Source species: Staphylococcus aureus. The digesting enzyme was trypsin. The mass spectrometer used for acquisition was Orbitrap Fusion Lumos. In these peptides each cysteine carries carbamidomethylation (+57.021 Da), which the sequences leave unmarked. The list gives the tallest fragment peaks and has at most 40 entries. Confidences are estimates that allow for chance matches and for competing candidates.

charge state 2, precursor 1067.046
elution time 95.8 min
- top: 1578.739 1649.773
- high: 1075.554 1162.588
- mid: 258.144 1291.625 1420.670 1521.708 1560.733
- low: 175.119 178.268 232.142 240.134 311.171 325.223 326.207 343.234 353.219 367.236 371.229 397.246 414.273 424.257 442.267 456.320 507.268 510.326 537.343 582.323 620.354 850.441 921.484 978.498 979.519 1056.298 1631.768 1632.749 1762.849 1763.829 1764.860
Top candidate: LGSLLAGTEESPGATEIFQGR, probability 99%
Modifications: none
Chemical formula: C92H149N25O33
Calculated mass: 2132.0750 Da
Bonds covered: 16 of 20
From protein: Inosine-5'-monophosphate dehydrogenase (guaB, P65169)
Protein positions: 362-382
Organism: Staphylococcus aureus
Observed mass: 2132.077 Da
Residues the ladder does not order: L1-S3, T15-E16, F18-Q19
What each peak is: {"175.119": "y1", "232.142": "y2", "240.134": "b3-H2O", "258.144": "b3", "343.234": "a4", "353.219": "b4-H2O", "371.229": "b4", "507.268": "y4", "537.343": "b6-H2O", "620.354": "y5", "850.441": "y7", "921.484": "y8", "978.498": "y9", "1075.554": "y10", "1162.588": "y11", "1291.625": "y12", "1420.670": "y13", "1521.708": "y14", "1560.733": "y15-H2O", "1578.739": "y15", "1631.768": "y16-H2O", "1632.749": "y16-NH3", "1649.773": "y16", "1762.849": "y17"}